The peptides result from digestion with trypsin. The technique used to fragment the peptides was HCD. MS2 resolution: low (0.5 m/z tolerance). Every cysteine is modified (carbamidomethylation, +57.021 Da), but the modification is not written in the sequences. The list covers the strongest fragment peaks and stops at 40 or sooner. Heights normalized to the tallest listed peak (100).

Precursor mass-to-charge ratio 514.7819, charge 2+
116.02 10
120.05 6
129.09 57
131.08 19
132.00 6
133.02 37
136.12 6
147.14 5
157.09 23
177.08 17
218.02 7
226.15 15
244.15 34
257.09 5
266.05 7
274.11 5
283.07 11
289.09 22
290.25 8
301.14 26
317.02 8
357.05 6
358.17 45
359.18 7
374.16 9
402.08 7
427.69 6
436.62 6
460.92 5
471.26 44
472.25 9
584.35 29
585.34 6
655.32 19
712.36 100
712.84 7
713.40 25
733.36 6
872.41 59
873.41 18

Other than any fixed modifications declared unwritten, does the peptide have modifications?
Yep: carbamylation on the N-terminus.

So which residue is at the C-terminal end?
Lysine (K).

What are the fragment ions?
129.09 a1+, 147.14 y1+, 157.09 b1+, 226.15 y2-H2O+, 244.15 y2+, 283.07 y3-H2O+, 289.09 a2+, 301.14 y3+, 317.02 b2+, 358.17 y4+, 359.18 y4+ M+1, 374.16 b3+, 436.62 y9++, 471.26 y5+, 472.25 y5+ M+1, 584.35 y6+, 585.34 y6+ M+1, 655.32 y7+, 712.36 y8+, 872.41 y9+, 873.41 y9+ M+1

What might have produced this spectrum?
(carb)-LCGAILGGPK 0.85 / something unlisted 0.15

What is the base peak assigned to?
mz=712.36; ion=y8+; description=the last 8 residues (GAILGGPK), charge 1+